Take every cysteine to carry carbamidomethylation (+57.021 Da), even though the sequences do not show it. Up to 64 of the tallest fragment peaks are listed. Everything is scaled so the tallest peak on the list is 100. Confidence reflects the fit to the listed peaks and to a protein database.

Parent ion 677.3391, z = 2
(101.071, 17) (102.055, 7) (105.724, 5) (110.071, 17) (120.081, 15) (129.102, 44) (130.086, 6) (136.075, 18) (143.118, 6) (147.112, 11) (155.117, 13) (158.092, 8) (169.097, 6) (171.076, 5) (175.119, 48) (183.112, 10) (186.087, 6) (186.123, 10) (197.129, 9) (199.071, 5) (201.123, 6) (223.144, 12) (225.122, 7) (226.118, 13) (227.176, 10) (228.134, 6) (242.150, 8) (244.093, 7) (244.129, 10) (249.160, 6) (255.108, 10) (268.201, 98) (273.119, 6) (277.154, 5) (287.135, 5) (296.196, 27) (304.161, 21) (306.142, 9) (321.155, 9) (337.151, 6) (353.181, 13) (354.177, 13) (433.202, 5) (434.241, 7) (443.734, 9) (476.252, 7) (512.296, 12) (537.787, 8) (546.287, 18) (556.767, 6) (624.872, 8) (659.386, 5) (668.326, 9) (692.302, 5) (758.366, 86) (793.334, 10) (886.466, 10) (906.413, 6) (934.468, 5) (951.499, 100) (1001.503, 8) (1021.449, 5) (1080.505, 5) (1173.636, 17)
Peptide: (pyro)-QLQDKPDLEER, 99%
PTMs: cyclisation to pyroglutamate on the N-terminus; Elemental formula: C57H92N16O22; Calculated mass: 1352.6572 Da; Precursor error: +4.8 ppm; Bonds covered: 8 of 10; Protein match: Calcium-independent phospholipase A2-gamma (Pnpla8, Q8K1N1); Residues whose order the peaks leave open: Q1-L2, P6-D7
Peaks accounted for: imm(Q) = 101.07, imm(E) = 102.06, y1-NH3 = 158.09, y1 = 175.12, a2 = 197.13, b2 = 225.12, y2-NH3 = 287.14, y2 = 304.16, b3 = 353.18, y3 = 433.20, y7(2+) = 443.73, y4 = 546.29, y9-NH3(2+) = 556.77, precursor-H2O(2+) = 668.33, y6 = 758.37, y7 = 886.47

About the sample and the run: Organism of origin: Mus musculus. Experimental condition: genotype: wild type. Digestion protease: trypsin. Recorded with HCD fragmentation (instrument: Q Exactive Plus).